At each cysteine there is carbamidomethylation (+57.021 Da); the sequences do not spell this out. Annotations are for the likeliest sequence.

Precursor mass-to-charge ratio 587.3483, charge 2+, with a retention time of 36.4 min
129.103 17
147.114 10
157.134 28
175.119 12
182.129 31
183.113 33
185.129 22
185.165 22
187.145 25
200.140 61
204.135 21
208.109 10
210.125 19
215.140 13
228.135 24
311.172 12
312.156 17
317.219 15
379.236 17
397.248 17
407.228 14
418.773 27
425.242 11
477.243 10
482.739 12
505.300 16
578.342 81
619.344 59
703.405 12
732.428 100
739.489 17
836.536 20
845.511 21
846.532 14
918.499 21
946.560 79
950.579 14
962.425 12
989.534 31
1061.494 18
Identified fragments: [(147.11, "y1 +K"), (204.14, "y2 +G"), (317.22, "y3 +L"), (505.30, "y5 +ST"), (619.34, "y6 +N"), (732.43, "y7 +I"), (845.51, "y8 +I"), (946.56, "y9 +T"), (228.14, "b2 +QV"), (129.10, "y1-H2O"), (210.13, "b2-H2O"), (311.17, "b3-H2O"), (312.16, "b3-NH3"), (425.24, "b4-NH3"), (200.14, "a2"), (578.34, "prec-H2O++"), (187.15, "internal TI-CO"), (215.14, "internal TI")]
Match: QVTIINSTLGK
Confidence in the match: 0.99
Modifications: none; Monoisotopic mass: 1172.6765 Da; Bond coverage: 8 of 10; From protein: 2-amino-3-ketobutyrate coenzyme A ligase, mitochondrial (GCAT, O75600); Position in protein: 255-265; Organism: Homo sapiens; Measured neutral mass: 1172.682 Da; Order taken from the database: Q1-V2, S7-T8

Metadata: Sample from Homo sapiens. Frag. method: HCD.